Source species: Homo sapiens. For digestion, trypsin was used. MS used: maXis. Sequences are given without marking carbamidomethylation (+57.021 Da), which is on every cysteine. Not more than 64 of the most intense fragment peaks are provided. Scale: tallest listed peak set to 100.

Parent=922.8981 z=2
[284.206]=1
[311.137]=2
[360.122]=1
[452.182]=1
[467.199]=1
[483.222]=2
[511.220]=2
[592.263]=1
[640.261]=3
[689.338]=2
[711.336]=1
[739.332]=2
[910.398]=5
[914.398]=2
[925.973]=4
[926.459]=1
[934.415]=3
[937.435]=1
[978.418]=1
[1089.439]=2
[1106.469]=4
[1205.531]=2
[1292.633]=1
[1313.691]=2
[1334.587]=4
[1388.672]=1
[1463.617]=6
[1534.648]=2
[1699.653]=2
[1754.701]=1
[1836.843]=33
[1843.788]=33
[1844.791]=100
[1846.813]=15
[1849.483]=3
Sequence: YFAEEVQCEGNSFHK
Conf.: fairly confident, 90%
Modified residues: only the fixed ones | Formula: C81H113N21O27S | Matched intensity: 55% | Bonds covered: 7 of 14 | Measured neutral mass: 1843.782 Da | Order not fixed by the main ion series: Y1-F2, C8-E9, G10-K15
Peaks accounted for: b2 (311.137); a4 (483.222); b4 (511.220); b5 (640.261); y6 (689.338); a6 (711.336); b6 (739.332); precursor-NH3++ (914.398); y8 (978.418); y9-NH3 (1089.439); y9 (1106.469); y10 (1205.531); y11 (1334.587); y12 (1463.617); y13 (1534.648); precursor (1844.791)